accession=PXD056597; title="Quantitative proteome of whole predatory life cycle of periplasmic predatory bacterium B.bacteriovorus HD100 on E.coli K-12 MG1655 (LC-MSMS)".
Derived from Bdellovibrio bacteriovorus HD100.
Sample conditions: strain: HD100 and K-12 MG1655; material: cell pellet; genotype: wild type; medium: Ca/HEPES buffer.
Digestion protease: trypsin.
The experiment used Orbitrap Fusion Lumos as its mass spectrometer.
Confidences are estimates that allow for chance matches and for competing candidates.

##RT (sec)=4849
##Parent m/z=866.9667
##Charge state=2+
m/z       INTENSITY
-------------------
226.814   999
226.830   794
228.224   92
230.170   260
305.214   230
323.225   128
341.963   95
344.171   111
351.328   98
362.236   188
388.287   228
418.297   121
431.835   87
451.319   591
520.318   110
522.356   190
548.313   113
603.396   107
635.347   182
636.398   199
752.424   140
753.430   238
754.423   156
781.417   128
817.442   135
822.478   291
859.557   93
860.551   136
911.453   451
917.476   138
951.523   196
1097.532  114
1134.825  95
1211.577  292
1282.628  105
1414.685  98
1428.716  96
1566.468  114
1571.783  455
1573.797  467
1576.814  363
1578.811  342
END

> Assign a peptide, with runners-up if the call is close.
[TMTpro]-GWSFEWNAK[TMTpro]
Estimated probability: 99%

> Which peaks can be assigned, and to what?
305.21 tag ion, 362.24 b1, 451.32 y1, 520.32 a2, 522.36 y2, 548.31 b2, 635.35 b3, 636.40 y3, 822.48 y4, 911.45 b5, 951.52 y5, 1097.53 b6, 1211.58 b7, 1282.63 b8